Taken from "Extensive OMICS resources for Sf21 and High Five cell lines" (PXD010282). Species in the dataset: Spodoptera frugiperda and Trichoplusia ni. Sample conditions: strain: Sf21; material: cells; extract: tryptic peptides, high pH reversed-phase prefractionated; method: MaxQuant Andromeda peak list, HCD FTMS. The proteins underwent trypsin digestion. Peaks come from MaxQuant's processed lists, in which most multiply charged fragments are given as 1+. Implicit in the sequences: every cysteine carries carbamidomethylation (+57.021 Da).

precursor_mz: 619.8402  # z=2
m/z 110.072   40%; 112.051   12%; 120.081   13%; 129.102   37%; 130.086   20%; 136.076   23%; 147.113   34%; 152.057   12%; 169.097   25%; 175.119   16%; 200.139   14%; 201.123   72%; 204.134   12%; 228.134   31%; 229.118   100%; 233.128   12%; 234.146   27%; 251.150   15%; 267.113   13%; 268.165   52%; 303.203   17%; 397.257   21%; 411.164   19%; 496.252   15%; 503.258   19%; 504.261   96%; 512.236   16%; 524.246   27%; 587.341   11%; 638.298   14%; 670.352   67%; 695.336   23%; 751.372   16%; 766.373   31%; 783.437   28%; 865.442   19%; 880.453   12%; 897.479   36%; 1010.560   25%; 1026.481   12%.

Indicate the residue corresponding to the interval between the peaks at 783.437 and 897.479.
gap=114.042; residue=asparagine (N); residue mass=114.043

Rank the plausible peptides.
VEINIGSEHIK - almost certain, 99%

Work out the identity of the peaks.
  147.113 y1+
  397.257 y3+
  670.352 y6+
  783.437 y7+
  897.479 y8+
  1010.560 y9+
  229.118 b2+
  129.102 y1-H2O+
  130.086 y1-NH3+
  880.453 y8-NH3+
  201.123 a2+
  200.139 IN-CO internal
  228.134 IN internal
  251.150 HI internal
  411.164 GSEH internal
  110.072 imm. H

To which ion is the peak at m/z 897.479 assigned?
The peak at m/z 897.479 belongs to y8+, i.e. the last 8 residues (NIGSEHIK), charge 1+.

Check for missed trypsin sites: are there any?
It has none.

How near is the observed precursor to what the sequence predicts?
Taking 619.8406 as the calculated m/z, the error equals -0.6 ppm.